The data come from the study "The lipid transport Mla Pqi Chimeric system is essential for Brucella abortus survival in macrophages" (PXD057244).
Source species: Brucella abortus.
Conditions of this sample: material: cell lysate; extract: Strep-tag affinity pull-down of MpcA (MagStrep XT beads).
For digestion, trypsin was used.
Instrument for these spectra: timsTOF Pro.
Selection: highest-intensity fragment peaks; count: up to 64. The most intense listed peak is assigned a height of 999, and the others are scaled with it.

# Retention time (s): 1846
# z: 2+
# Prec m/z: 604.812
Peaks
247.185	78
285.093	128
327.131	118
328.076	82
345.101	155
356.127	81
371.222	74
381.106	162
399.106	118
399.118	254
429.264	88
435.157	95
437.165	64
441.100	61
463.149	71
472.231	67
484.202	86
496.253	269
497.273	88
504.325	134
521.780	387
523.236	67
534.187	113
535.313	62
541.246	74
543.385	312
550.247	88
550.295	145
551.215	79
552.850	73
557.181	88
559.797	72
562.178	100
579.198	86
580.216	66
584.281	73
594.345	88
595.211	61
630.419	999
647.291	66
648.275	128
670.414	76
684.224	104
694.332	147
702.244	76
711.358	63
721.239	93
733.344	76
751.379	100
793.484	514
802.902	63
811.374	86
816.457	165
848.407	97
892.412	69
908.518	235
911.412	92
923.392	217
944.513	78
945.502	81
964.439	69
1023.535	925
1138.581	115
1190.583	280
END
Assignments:
543.385  y5
630.419  y6
793.484  y7
908.518  y8
1023.535  y9
579.198  b5
399.118  b4-17
562.178  b5-17
437.165  internal-DYSA
Interpretation: ANDDYSAILVK 99%
Elemental formula: C53H85N13O19
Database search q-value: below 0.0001
Protein's organism: Brucella abortus